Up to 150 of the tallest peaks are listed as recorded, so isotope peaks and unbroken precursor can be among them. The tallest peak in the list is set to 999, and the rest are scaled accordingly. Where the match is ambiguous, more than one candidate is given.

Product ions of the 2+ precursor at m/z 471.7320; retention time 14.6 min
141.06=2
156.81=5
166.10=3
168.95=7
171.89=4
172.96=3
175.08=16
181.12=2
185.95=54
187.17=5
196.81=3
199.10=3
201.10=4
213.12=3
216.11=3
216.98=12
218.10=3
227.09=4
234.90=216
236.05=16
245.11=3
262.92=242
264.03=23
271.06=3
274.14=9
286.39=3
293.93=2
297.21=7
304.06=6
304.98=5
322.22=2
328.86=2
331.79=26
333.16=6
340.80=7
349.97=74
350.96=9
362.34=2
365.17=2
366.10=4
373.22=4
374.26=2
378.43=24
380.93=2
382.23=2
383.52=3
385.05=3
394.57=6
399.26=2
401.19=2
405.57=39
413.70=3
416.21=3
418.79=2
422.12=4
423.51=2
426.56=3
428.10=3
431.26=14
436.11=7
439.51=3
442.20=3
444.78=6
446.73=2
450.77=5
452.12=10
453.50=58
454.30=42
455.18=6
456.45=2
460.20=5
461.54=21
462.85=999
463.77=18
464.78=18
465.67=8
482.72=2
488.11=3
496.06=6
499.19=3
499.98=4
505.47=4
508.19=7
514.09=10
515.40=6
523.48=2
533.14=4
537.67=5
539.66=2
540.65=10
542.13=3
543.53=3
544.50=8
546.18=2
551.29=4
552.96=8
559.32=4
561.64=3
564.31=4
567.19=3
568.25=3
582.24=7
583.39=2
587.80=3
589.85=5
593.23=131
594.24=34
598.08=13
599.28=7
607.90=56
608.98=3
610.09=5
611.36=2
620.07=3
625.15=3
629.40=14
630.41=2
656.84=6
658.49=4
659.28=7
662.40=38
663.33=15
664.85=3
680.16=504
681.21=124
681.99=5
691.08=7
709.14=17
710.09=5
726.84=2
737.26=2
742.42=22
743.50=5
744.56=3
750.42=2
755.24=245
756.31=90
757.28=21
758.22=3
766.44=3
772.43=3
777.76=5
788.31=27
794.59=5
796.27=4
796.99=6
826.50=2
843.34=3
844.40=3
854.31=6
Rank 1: DFSPYVSK - strong, 85%
Calculated mass: 941.4494 Da
Precursor mass error: -0.0 ppm
Share of listed intensity explained: 64%
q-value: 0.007
Measured neutral mass: 941.449 Da
Residues whose order the peaks leave open: D1-F2, P4-K8
Annotated peaks:
m/z 234.90: a2
m/z 262.92: b2
m/z 349.97: b3
m/z 350.96: b3+i
m/z 462.85: prec-H2O²⁺
m/z 593.23: y5
m/z 594.24: y5+i
m/z 662.40: y6-H2O
m/z 663.33: y6-H2O+i
m/z 680.16: y6
m/z 681.21: y6+i

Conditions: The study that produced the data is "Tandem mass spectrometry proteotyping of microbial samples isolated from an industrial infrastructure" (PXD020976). Protease: trypsin. Measurements were performed with LTQ Orbitrap as the instrument. Fragment m/z values are accurate only to about 0.5.